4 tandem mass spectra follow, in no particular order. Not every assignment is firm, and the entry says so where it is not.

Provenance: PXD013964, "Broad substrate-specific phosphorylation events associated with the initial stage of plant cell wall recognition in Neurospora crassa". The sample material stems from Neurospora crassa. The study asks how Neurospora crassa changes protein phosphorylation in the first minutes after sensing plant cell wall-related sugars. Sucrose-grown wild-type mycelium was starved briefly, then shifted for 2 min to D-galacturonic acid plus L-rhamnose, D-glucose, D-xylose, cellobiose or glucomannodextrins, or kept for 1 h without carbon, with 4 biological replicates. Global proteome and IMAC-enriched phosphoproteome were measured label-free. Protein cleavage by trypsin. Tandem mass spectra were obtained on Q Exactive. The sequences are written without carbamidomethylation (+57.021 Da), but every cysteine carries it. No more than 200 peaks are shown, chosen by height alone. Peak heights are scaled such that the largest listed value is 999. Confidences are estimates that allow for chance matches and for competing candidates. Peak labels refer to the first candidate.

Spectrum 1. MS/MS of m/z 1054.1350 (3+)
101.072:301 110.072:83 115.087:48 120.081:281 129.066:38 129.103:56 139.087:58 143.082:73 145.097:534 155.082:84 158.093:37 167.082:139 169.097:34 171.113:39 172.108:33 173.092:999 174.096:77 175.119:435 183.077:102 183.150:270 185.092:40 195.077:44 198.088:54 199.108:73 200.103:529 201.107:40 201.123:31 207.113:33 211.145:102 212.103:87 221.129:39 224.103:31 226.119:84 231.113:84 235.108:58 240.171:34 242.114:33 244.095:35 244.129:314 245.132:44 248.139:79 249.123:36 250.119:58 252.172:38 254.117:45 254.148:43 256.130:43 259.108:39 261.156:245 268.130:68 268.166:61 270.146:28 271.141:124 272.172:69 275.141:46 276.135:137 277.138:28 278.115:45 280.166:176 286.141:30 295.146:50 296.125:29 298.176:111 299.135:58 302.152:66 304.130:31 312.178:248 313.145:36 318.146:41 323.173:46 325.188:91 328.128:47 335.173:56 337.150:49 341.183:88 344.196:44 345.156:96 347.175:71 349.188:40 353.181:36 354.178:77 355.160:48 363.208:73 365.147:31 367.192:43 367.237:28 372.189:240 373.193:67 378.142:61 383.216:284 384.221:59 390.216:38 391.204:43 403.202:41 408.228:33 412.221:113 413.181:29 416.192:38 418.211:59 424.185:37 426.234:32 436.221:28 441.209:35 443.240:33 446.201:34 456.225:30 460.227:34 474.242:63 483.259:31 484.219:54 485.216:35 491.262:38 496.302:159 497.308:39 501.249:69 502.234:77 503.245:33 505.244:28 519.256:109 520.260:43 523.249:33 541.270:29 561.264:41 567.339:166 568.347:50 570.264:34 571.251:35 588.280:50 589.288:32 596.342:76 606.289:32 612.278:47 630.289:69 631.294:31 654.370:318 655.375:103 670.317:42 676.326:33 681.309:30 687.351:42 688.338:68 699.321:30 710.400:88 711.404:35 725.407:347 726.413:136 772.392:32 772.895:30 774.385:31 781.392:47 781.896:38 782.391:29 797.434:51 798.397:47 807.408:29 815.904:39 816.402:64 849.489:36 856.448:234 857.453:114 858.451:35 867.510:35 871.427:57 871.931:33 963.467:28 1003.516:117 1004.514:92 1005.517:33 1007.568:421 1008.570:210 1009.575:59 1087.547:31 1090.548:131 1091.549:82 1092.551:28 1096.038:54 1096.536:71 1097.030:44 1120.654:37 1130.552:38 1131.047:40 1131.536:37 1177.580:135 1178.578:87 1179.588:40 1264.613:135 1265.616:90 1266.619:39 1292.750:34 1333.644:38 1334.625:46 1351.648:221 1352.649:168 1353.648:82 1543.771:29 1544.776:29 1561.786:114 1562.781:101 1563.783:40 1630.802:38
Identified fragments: 101.07 (Imm-Q), 110.07 (Imm-H), 115.09 (AA-CO internal), 120.08 (Imm-F), 143.08 (AA internal), 145.10 (a2), 155.08 (b2-H2O), 158.09 (y1-NH3), 167.08 (PS-H2O internal), 172.11 (AQ-CO internal), 173.09 (b2), 174.10 (b2 isotope), 175.12 (y1), 183.15 (PI-CO internal), 185.09 (PS internal), 200.10 (AQ internal), 201.11 (AQ internal isotope), 201.12 (IS internal), 207.11 (FS-CO internal), 211.15 (PI internal), 221.13 (TF-CO internal), 226.12 (b3-H2O), 231.11 (TF-H2O internal), 235.11 (FS internal), 244.13 (b3), 245.13 (b3 isotope), 248.14 (QF-CO internal), 249.12 (TF internal), 268.13 (PST-H2O internal), 271.14 (AAQ internal), 276.14 (QF internal), 277.14 (QF internal isotope), 280.17 (PIS-H2O internal), 286.14 (PST internal), 298.18 (PIS internal), 312.18 (y2), 344.20 (a4), 347.18 (AQF internal), 354.18 (b4-H2O), 355.16 (b4-NH3), 363.21 (y7²⁺), 372.19 (b4), 373.19 (b4 isotope), 378.14 (S(ph)PI internal), 383.22 (y3), 384.22 (y3 isotope), 418.21 (AAQF internal), 491.26 (a5), 496.30 (y4), 497.31 (y4 isotope), 501.25 (b5-H2O), 502.23 (b5-NH3), 519.26 (b5), 520.26 (b5 isotope), 561.26 (PSTFQ internal), 567.34 (y5), 568.35 (y5 isotope), 588.28 (b6-H2O), 589.29 (b6-H2O isotope), 606.29 (b6), 654.37 (y6), 655.38 (y6 isotope), 676.33 (y13²⁺), 687.35 (b7-H2O), 688.34 (b7-NH3), 725.41 (y7), 726.41 (y7 isotope), 772.39 (y15-H2O²⁺), 772.90 (y15-H2O²⁺ isotope), 774.39 (b8-H3PO4), 781.39 (y15²⁺), 781.90 (y15²⁺ isotope), 782.39 (y15²⁺ 2nd isotope), 815.90 (y16-H3PO4²⁺), 816.40 (y16-H3PO4²⁺ isotope), 856.45 (y8), 857.45 (y8 isotope), 858.45 (y8 2nd isotope), 871.43 (b9-H3PO4), 1003.52 (y9), 1004.51 (y9 isotope), 1005.52 (y9 2nd isotope), 1090.55 (y10), 1091.55 (y10 isotope), 1092.55 (y10 2nd isotope), 1096.04 (y21-H3PO4²⁺), 1096.54 (y21-H3PO4²⁺ isotope), 1097.03 (y21-H3PO4²⁺ 2nd isotope), 1177.58 (y11), 1178.58 (y11 isotope), 1179.59 (y11 2nd isotope), 1264.61 (y12), 1265.62 (y12 isotope), 1266.62 (y12 2nd isotope), 1333.64 (y13-H2O), 1334.63 (b13-H3PO4), 1351.65 (y13), 1352.65 (y13 isotope), 1353.65 (y13 2nd isotope), 1543.77 (y15-H2O), 1544.78 (y15-H2O isotope), 1561.79 (y15), 1562.78 (y15 isotope), 1563.78 (y15 2nd isotope), 1630.80 (y16-H3PO4)
ID: TAAQFSVS(ph)PSTFQS(ph)PISSSSFMASALAHR (moderate, 80%); TAAQFSVS(ph)PS(ph)TFQSPISSSSFMASALAHR (very weak, 5%)
The doubt is over which residue is modified.

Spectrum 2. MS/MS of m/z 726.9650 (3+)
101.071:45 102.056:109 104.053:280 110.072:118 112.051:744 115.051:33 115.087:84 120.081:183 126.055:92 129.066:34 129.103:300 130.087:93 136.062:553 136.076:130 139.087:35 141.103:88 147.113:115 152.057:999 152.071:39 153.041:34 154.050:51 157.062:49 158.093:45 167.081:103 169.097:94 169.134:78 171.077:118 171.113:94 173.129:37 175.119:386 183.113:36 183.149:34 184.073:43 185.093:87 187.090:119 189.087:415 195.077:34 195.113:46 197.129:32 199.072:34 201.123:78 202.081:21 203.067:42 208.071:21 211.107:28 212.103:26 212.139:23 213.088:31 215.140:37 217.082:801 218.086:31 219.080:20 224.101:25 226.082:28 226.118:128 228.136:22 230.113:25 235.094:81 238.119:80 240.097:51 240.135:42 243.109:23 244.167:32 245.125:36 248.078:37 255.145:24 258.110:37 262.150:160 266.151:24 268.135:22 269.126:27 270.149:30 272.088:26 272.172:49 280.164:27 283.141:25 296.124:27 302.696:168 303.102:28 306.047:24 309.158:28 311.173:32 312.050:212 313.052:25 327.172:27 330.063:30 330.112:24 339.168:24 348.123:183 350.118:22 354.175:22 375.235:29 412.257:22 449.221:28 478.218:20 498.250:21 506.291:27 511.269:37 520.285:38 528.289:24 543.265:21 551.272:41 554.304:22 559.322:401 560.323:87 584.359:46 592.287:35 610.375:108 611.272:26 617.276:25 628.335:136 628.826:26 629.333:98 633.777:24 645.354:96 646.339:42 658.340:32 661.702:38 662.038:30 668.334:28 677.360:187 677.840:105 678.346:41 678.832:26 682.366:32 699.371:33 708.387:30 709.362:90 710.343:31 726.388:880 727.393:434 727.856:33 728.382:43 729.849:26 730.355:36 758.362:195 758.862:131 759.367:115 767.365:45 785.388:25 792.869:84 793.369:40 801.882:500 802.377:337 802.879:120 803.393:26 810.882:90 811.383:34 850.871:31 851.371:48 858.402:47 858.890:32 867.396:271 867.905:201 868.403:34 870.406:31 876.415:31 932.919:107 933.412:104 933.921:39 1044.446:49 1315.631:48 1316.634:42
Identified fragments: 102.06 (Imm-E), 104.05 (Imm-M), 158.09 (y1-NH3), 175.12 (y1), 184.07 (SGG-H2O internal), 189.09 (a2), 199.07 (b2-H2O), 202.08 (SGG internal), 217.08 (b2), 218.09 (b2 isotope), 245.13 (y2-NH3), 262.15 (y2), 280.16 (y5²⁺), 330.11 (b3-H2O), 348.12 (b3), 350.12 (MMS internal), 375.24 (y3), 559.32 (y5), 560.32 (y5 isotope), 729.85 (y14-H3PO4²⁺), 730.36 (y14-H3PO4²⁺ isotope), 758.36 (y15-H3PO4²⁺), 758.86 (y15-H3PO4²⁺ isotope), 759.37 (y15-H3PO4²⁺ 2nd isotope), 801.88 (y16-H3PO4²⁺), 802.38 (y16-H3PO4²⁺ isotope), 802.88 (y16-H3PO4²⁺ 2nd isotope), 850.87 (y16²⁺), 851.37 (y16²⁺ isotope), 867.40 (y17-H3PO4²⁺), 867.91 (y17-H3PO4²⁺ isotope), 868.40 (y17-H3PO4²⁺ 2nd isotope), 932.92 (y18-H3PO4²⁺)
ID: SEMMSGGSNAERSES(ph)PSISR (weak, 60%); SEMMS(ph)GGSNAERSESPSISR (very weak, 25%)
The doubt is over which residue is modified.

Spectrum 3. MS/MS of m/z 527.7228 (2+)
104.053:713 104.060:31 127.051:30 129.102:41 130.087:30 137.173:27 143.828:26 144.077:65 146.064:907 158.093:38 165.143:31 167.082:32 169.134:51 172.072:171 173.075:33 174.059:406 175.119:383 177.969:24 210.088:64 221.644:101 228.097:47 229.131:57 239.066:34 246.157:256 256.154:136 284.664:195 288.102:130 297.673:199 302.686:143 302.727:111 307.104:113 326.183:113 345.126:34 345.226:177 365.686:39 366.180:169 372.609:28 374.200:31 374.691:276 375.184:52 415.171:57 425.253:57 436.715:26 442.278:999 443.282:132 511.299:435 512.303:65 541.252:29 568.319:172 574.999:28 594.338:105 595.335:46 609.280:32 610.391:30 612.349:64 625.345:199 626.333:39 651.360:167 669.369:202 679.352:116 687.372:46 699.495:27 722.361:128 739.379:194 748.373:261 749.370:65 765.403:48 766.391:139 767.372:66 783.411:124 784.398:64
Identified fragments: 104.05 (Imm-M), 144.08 (NG-CO internal), 146.06 (a1), 158.09 (y1-NH3), 172.07 (NG internal), 173.08 (NG internal isotope), 174.06 (b1), 175.12 (y1), 221.64 (y4²⁺), 229.13 (y2-NH3), 246.16 (y2), 256.15 (y5-H3PO4²⁺), 288.10 (b2), 345.13 (b3), 345.23 (y3), 425.25 (y4-NH3), 442.28 (y4), 443.28 (y4 isotope), 511.30 (y5-H3PO4), 512.30 (y5-H3PO4 isotope), 609.28 (y5), 612.35 (y6-H3PO4), 669.37 (y7-H3PO4), 783.41 (y8-H3PO4)
ID: (ac)-MNGTS(ph)PVAR (very strong, 99%)
Theoretical neutral mass: 1053.4314 Da
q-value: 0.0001

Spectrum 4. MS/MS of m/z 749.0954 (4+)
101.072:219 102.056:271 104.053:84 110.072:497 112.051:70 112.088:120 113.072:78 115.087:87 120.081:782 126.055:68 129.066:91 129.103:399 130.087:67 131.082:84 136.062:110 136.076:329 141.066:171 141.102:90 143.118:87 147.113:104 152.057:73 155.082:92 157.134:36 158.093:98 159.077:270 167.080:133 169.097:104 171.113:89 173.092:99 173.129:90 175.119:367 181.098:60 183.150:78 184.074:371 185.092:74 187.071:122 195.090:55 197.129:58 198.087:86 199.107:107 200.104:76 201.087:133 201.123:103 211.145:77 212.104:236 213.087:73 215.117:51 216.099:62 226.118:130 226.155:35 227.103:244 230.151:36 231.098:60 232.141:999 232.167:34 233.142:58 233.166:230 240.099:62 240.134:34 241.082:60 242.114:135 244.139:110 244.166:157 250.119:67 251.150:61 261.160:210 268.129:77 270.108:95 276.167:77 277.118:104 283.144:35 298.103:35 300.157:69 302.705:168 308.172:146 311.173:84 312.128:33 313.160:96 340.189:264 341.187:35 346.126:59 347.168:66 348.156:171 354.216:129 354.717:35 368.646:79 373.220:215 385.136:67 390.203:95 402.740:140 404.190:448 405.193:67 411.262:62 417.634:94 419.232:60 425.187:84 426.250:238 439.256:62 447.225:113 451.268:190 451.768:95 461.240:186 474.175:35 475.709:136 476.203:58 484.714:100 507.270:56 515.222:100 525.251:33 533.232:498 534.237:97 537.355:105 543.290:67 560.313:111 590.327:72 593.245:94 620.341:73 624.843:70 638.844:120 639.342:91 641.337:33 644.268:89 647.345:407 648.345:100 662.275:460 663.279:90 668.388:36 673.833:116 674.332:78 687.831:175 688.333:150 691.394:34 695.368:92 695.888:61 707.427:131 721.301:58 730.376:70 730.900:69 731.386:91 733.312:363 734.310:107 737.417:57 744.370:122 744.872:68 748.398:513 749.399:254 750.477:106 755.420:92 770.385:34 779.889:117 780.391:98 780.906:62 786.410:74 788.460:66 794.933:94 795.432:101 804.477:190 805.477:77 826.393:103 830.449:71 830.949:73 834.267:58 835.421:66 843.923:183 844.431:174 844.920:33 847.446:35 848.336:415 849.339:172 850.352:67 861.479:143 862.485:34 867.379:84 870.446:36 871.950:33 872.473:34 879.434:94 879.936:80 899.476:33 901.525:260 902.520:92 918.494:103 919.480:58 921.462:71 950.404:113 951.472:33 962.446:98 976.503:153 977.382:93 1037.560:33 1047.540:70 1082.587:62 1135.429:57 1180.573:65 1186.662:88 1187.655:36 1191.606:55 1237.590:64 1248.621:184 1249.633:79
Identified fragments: 101.07 (Imm-Q), 102.06 (Imm-E), 110.07 (Imm-H), 112.09 (Imm-R-NH3), 158.09 (y1-NH3), 175.12 (y1), 215.12 (y2-NH3), 232.14 (y2), 233.14 (y2 isotope), 244.14 (b2), 308.17 (LGH internal), 313.16 (b3-H3PO4), 346.13 (TED internal), 347.17 (y3), 404.19 (y4), 405.19 (y4 isotope), 425.19 (b7-H2O²⁺), 426.25 (b4-H3PO4), 475.71 (b8-H2O²⁺), 476.20 (b8-NH3²⁺), 484.71 (b8²⁺), 515.22 (y5-H2O), 533.23 (y5), 534.24 (y5 isotope), 593.25 (b5-H2O), 638.84 (b12-H3PO4²⁺), 639.34 (b12-H3PO4²⁺ isotope), 641.34 (b6-H3PO4), 644.27 (y6-H2O), 662.28 (y6), 663.28 (y6 isotope), 687.83 (b12²⁺), 688.33 (b12²⁺ isotope), 721.30 (b6-H2O), 730.90 (b14-H3PO4²⁺), 733.31 (y7), 734.31 (y7 isotope), 744.37 (b13²⁺), 744.87 (b13²⁺ isotope), 779.89 (b14²⁺), 780.39 (b14²⁺ isotope), 794.93 (b15-H3PO4²⁺), 795.43 (b15-H3PO4²⁺ isotope), 830.45 (b16-H3PO4²⁺), 830.95 (b16-H3PO4²⁺ isotope), 843.92 (b15²⁺), 844.43 (b15²⁺ isotope), 848.34 (y8), 849.34 (y8 isotope), 867.38 (b7), 870.45 (b8-H3PO4), 879.43 (b16²⁺), 879.94 (b16²⁺ isotope), 950.40 (b8-H2O), 977.38 (y9), 1082.59 (b10-H3PO4), 1180.57 (b10), 1237.59 (b11)
ID: RSS(ph)ISQQTVLGHIAQATGTEDAEEGDGR (moderate, 75%); RS(ph)SISQQTVLGHIAQATGTEDAEEGDGR (very weak, 20%); RSSIS(ph)QQTVLGHIAQATGTEDAEEGDGR (very weak, 5%)
The doubt is over which residue is modified.